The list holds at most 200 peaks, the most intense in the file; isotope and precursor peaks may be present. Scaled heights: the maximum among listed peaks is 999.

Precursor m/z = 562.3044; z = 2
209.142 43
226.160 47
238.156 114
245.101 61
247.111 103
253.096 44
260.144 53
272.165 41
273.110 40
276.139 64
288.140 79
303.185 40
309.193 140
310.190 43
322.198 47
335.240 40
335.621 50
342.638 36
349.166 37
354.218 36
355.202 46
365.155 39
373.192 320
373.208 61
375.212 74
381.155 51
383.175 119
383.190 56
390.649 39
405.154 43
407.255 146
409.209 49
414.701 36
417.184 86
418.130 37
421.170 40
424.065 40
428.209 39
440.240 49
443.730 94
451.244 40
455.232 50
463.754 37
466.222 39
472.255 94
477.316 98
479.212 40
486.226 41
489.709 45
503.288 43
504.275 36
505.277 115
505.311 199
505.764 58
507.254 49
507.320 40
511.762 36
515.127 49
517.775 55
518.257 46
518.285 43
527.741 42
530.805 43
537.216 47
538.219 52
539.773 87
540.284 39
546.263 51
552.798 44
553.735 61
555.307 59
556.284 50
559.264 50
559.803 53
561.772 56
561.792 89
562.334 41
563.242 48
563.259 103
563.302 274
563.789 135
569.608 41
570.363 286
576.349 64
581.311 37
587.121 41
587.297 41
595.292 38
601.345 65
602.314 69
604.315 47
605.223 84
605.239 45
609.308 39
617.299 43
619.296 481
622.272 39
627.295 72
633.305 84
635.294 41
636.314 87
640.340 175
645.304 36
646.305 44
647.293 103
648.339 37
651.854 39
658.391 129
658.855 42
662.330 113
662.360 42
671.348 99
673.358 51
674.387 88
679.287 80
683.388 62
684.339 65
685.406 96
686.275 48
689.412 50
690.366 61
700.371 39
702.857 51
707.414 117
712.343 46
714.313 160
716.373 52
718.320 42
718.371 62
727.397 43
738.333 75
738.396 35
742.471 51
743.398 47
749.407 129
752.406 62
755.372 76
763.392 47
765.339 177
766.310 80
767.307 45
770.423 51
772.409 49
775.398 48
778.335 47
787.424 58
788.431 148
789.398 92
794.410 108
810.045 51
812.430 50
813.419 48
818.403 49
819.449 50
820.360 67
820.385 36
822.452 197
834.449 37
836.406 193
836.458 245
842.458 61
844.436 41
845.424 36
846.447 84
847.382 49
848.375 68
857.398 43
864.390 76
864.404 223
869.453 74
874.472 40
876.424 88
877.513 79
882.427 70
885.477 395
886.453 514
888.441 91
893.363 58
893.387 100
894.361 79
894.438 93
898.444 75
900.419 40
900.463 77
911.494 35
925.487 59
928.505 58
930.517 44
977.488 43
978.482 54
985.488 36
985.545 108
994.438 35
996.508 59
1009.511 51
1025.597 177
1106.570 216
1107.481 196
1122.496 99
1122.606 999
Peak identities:
260.144: a2
288.140: b2
354.218: y6²⁺
383.175: b6²⁺
417.184: b3
570.363: y5
707.414: y6
765.339: b6
819.449: y7-NH3
836.458: y7
847.382: b7-NH3
864.404: b7
977.488: b8
Peptide call: C(pam)LEHPNVLK
Reliability: probable
Formula: C49H82N14O14S | Precursor error: +7.7 ppm | Intensity explained: 10% | Species: Homo sapiens | Neutral mass: 1122.594 Da

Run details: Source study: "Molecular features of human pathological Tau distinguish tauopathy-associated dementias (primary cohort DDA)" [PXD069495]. Sample species: Homo sapiens. Experimental condition: material: cerebral cortex; clinical group: chronic traumatic encephalopathy; extract: sarkosyl-insoluble fraction. The digest was prepared with trypsin. The experiment used timsTOF Pro as its mass spectrometer.